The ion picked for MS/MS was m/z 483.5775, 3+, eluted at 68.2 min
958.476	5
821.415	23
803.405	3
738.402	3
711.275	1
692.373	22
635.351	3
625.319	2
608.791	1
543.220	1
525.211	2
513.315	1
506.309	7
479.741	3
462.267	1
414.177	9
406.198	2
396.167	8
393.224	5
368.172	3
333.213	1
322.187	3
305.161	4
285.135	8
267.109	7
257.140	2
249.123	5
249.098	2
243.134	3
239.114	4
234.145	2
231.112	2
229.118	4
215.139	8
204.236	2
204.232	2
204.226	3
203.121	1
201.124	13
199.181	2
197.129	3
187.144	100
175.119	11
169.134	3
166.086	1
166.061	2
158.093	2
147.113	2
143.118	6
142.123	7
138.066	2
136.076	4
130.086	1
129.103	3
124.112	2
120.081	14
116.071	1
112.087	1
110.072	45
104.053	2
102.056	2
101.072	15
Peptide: TIEFHEGELAFR
Est. probability: 99%
Also possible: nothing close
Modified residues: none | Share of listed intensity explained: 75% | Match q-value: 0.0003 | Observed mass: 1447.711 Da | Order not shown by the fragments: T1-I2, E3-F4
Identified fragments: y1 at 175.119, y2 at 322.187, y3 at 393.224, y4 at 506.309, y5 at 635.351, y6 at 692.373, y7 at 821.415, y8 at 958.476, y8++ at 479.741, b2 at 215.139, y1-NH3 at 158.093, y2-NH3 at 305.161, y7-H2O at 803.405, y10-H2O++ at 608.791, b2-H2O at 197.129, a2 at 187.144, int. HE-CO at 239.114, int. IE at 243.134, int. HE-H2O at 249.098, int. FH-CO at 257.140, int. HE at 267.109, int. FH at 285.135, int. EFH-H2O at 396.167, int. EFH at 414.177, int. EFHE at 543.220, imm E at 102.056, imm H at 110.072, imm R-NH3 at 112.087, imm F at 120.081

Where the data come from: Peptides were produced with trypsin as the protease. Spectra were acquired on Q Exactive.